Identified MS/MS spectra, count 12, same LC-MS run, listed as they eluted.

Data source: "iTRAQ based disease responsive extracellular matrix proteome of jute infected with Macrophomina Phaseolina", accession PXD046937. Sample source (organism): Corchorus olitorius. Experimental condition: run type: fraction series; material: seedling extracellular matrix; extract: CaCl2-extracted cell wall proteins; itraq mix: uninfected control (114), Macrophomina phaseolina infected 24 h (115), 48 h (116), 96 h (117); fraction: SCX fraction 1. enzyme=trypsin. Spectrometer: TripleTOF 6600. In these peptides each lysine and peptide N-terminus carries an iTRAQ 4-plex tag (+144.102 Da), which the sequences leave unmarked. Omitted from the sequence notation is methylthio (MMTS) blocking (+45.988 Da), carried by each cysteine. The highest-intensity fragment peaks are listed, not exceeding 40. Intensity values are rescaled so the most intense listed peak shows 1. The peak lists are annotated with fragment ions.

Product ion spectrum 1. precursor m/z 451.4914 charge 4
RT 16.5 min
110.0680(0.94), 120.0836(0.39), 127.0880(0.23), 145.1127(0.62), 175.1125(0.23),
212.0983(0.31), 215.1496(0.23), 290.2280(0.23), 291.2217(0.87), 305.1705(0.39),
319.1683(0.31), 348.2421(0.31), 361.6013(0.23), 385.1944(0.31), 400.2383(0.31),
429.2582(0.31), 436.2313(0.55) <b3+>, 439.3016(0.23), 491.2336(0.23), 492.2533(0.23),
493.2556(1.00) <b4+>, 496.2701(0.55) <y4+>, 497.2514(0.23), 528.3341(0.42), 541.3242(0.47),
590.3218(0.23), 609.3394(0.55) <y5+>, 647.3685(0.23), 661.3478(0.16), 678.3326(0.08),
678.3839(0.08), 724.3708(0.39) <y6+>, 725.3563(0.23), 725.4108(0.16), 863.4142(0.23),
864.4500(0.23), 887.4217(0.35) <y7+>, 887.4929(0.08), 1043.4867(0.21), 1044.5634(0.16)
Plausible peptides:
#1 YGAGIGPGVYDIHSPR (highly likely, 90%)
Cleavages seen: 6 of 15 | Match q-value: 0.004 | Residues the ladder does not order: Y1-A3, I5-V9, H13-R16

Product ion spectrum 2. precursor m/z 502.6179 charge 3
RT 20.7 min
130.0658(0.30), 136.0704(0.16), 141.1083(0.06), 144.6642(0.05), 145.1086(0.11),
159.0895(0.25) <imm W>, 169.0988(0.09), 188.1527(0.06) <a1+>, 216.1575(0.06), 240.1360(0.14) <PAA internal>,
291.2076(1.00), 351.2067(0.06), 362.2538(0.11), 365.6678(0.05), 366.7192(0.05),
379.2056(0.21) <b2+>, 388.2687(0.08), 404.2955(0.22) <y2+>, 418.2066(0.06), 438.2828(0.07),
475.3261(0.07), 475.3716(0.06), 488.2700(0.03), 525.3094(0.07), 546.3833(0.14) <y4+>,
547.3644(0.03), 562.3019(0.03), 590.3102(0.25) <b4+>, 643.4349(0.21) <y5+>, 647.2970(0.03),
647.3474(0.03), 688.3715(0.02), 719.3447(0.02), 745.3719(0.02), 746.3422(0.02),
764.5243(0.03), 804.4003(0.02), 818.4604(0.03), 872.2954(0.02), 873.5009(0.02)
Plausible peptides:
#1 AYPNWSPAAIK (highly likely, 95%)
Cleavages seen: 5 of 10 | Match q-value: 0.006 | Residues the ladder does not order: A1-Y2, P3-N4, W5-S6, I10-K11

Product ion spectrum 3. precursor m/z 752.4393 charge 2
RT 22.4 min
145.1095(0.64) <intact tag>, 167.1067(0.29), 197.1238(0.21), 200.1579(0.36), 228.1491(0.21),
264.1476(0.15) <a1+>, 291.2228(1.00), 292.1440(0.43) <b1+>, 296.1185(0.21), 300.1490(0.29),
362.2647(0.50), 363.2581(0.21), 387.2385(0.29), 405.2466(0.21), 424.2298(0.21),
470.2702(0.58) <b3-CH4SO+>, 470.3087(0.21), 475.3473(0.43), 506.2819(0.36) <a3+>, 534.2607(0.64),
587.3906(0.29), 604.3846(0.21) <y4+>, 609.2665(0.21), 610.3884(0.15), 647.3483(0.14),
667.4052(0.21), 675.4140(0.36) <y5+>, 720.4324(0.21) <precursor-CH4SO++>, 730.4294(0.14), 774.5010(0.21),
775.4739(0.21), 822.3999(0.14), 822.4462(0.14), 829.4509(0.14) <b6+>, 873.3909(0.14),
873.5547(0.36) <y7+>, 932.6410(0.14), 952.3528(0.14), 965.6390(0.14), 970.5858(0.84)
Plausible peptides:
#1 M(+15.99)IEPVVAELAK (highly likely, 90%)
Cleavages seen: 4 of 10 | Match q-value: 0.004 | Residues the ladder does not order: I2-P4, E8-K11

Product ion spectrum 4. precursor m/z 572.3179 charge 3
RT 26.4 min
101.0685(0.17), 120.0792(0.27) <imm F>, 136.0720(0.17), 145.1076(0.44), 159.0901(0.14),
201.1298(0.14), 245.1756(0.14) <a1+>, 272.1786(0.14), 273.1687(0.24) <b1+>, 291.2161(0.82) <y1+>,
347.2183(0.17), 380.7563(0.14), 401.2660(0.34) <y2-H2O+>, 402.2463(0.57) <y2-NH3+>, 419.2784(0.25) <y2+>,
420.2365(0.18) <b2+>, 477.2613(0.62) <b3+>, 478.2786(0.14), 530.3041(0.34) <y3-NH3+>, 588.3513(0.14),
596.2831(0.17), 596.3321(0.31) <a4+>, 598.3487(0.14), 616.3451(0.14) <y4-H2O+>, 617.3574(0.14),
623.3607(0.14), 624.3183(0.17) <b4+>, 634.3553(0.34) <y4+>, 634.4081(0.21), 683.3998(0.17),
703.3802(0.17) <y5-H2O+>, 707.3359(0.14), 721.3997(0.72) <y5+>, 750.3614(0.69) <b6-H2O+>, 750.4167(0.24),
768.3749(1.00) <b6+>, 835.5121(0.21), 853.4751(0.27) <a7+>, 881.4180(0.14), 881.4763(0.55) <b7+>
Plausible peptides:
#1 QFGFSGLLSSQQK (almost certain, 99%)
Cleavages seen: 10 of 12 | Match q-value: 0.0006 | Residues the ladder does not order: S5-G6, S10-Q11

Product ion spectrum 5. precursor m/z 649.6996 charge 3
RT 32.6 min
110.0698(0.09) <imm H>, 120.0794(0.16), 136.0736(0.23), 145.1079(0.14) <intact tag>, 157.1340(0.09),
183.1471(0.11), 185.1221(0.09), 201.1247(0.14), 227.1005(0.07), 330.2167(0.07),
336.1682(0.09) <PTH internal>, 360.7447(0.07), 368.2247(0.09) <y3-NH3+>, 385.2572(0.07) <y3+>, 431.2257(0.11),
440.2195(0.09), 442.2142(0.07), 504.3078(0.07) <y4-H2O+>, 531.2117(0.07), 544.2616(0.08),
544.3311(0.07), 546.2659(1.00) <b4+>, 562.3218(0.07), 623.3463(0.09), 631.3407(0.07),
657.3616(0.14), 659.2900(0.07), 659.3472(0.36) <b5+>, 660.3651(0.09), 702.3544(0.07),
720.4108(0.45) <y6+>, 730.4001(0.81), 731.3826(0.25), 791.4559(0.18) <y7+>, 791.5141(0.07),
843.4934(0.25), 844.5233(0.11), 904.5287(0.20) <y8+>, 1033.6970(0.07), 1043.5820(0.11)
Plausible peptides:
#1 SAQDIALAELAPTHPIR (highly likely, 90%)
Cleavages seen: 6 of 16 | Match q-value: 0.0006 | Residues the ladder does not order: S1-D4, A6-E9, P12-H14, P15-R17

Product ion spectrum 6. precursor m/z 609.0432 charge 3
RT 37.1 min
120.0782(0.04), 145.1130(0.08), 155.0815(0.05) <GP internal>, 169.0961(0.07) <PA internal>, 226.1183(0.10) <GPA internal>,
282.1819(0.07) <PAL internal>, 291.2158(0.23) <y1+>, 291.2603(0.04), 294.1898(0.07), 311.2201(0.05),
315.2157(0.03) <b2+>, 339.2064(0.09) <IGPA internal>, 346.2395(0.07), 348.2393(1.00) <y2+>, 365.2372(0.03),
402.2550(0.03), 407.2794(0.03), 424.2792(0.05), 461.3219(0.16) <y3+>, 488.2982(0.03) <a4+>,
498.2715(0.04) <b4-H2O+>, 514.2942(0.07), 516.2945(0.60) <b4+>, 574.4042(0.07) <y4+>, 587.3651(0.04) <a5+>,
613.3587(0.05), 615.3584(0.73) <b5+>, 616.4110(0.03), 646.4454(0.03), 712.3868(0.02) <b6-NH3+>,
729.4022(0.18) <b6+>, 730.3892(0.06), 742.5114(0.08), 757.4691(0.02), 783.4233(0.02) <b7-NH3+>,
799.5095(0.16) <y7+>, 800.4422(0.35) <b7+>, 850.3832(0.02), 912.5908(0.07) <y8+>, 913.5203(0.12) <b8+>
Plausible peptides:
#1 AVSNVNAIIGPALIGK (almost certain, 99%)
Cleavages seen: 11 of 15 | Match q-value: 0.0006 | Residues the ladder does not order: A1-V2, S3-N4, G10-A12

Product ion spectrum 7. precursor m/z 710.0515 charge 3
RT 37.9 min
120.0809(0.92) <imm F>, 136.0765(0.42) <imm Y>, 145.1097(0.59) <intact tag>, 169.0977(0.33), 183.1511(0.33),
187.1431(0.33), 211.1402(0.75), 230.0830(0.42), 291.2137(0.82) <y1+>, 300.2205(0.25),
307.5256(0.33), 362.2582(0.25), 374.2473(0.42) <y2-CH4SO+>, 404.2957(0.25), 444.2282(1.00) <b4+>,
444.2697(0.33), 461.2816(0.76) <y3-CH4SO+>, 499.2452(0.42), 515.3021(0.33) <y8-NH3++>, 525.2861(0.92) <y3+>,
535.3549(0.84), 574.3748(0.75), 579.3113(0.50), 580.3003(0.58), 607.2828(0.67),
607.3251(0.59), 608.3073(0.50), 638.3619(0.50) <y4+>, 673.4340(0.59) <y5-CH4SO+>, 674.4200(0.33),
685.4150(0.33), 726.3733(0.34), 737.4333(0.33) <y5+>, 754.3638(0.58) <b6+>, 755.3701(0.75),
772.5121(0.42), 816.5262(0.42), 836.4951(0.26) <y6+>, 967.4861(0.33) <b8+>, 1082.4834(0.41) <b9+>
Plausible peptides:
#1 GGANYFVNDPIVVISM(+15.99)K (almost certain, 99%)
Cleavages seen: 9 of 16 | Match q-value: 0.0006 | Residues the ladder does not order: G1-N4, Y5-F6, V7-N8, P10-I11, S15-M16

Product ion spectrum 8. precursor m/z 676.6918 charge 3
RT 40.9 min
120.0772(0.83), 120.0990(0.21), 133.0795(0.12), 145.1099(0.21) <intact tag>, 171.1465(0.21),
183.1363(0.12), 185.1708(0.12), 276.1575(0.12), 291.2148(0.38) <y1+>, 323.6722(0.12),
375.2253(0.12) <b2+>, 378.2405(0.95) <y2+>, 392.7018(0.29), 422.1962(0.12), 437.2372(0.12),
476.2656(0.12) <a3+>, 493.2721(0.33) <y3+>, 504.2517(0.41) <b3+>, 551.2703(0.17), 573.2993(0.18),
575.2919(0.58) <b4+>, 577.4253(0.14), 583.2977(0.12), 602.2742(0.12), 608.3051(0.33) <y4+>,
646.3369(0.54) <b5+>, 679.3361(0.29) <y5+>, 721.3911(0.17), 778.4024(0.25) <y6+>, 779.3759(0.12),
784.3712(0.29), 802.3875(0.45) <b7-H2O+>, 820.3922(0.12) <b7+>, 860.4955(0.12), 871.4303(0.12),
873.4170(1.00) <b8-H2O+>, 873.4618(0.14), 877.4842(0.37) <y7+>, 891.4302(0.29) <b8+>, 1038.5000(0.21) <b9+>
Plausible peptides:
#1 MVEAASSAFIVVADDSK (almost certain, 99%)
Cleavages seen: 14 of 16 | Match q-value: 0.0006 | Residues the ladder does not order: M1-V2

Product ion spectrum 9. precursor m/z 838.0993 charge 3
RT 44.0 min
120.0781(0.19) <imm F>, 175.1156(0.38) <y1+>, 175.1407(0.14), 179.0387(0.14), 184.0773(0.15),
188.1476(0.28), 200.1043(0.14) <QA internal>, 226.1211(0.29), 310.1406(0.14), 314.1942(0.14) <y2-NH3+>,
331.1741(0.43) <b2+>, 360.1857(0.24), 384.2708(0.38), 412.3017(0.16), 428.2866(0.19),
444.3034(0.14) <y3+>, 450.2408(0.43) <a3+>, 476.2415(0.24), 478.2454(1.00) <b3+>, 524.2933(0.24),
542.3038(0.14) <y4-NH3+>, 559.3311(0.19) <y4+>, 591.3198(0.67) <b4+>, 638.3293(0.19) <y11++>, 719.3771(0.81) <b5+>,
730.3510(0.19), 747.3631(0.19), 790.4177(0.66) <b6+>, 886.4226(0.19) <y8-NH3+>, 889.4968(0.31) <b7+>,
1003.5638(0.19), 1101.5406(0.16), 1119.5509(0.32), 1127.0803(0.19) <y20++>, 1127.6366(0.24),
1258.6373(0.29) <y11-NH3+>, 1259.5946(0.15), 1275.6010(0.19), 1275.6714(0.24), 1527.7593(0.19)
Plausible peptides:
#1 DAFLQAVNSFPQFGTADDIRR (almost certain, 99%)
Cleavages seen: 11 of 20 | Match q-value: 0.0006 | Residues the ladder does not order: N8-F10, P11-D17, I19-R20

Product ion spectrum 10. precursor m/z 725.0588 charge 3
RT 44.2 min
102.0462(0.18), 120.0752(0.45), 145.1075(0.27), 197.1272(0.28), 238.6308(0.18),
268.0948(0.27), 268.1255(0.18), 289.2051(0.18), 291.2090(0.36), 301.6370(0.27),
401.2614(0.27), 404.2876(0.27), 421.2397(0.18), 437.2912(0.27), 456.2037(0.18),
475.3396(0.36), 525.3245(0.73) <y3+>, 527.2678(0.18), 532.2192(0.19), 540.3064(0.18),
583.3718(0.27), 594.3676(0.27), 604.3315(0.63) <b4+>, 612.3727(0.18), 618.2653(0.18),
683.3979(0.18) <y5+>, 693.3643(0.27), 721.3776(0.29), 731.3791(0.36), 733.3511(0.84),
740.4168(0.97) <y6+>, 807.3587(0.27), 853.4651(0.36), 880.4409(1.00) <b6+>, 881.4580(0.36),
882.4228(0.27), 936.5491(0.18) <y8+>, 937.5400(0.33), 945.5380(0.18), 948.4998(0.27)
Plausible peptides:
#1 LAM(+15.99)QEFMILPVGASSFK (highly likely, 90%)
Cleavages seen: 6 of 16 | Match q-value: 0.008 | Residues the ladder does not order: L1-Q4, E5-F6, M7-L9, P10-V11, A13-S14, S15-K17

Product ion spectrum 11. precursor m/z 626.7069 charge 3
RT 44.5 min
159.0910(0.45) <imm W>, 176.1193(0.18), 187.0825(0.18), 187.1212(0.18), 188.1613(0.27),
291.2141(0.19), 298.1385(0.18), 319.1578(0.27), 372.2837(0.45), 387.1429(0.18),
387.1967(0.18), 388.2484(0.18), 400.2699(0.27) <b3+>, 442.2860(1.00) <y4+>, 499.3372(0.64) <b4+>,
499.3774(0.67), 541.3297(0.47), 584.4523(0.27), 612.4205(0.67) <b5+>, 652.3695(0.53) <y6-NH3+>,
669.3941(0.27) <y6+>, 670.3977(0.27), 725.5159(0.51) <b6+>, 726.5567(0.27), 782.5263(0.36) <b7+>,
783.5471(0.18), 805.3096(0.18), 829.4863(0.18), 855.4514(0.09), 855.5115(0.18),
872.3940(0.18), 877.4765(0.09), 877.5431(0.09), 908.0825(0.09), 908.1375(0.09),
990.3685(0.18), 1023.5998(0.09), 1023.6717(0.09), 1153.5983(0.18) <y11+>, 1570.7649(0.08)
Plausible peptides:
#1 VGVVLLGGPSWQVPLGR (highly likely, 90%)
Cleavages seen: 7 of 16 | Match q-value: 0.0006 | Residues the ladder does not order: V1-V3, G8-W11, Q12-V13, P14-R17

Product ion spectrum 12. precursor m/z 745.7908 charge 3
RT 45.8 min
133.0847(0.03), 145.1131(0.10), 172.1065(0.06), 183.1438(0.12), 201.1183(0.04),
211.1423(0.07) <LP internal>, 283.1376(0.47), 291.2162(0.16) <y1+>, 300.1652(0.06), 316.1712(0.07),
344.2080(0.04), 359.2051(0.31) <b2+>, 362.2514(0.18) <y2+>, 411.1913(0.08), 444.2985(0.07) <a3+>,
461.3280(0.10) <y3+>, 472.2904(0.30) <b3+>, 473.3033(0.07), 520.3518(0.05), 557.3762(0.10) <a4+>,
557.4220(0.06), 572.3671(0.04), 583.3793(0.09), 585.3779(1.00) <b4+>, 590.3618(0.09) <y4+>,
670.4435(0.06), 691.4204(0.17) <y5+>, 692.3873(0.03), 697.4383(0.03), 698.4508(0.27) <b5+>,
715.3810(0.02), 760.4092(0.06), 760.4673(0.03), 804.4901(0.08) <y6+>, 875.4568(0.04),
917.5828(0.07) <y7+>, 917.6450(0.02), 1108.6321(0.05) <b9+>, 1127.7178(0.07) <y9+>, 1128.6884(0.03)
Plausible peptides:
#1 VDLLLPGQQPLLITEVAK (almost certain, 99%)
Cleavages seen: 12 of 17 | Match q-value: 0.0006 | Residues the ladder does not order: V1-D2, P6-Q9, P10-L11